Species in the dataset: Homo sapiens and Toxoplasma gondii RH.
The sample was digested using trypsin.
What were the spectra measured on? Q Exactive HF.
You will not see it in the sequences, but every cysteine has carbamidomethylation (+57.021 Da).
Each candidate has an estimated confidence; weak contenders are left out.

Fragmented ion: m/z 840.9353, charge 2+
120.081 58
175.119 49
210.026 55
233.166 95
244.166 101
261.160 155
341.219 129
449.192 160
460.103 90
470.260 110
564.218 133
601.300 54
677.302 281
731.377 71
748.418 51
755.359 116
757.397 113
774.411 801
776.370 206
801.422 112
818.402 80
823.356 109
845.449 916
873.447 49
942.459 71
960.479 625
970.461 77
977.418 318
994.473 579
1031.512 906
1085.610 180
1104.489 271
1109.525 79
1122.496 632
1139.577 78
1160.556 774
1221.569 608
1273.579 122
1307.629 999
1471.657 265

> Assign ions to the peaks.
175.12 = y1, 774.41 = y7, 845.45 = y8, 960.48 = y9, 1031.51 = y10, 1160.56 = y11, 1307.63 = y12, 261.16 = b2, 942.46 = y9-H2O, 818.40 = b7-H2O, 233.17 = a2, 120.08 = Imm-F

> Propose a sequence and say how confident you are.
LFIFEADAPTATTQR
Match probability: 99%

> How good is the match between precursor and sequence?
Since the calculated m/z is 840.9332, the error works out to +2.5 ppm.

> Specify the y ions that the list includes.
y1, y7, y8, y9, y10, y11 and y12.

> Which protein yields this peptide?
GPI ethanolamine phosphate transferase 3 (BN1205_065760, B9Q7M6, Toxoplasma gondii), residues 268 to 282.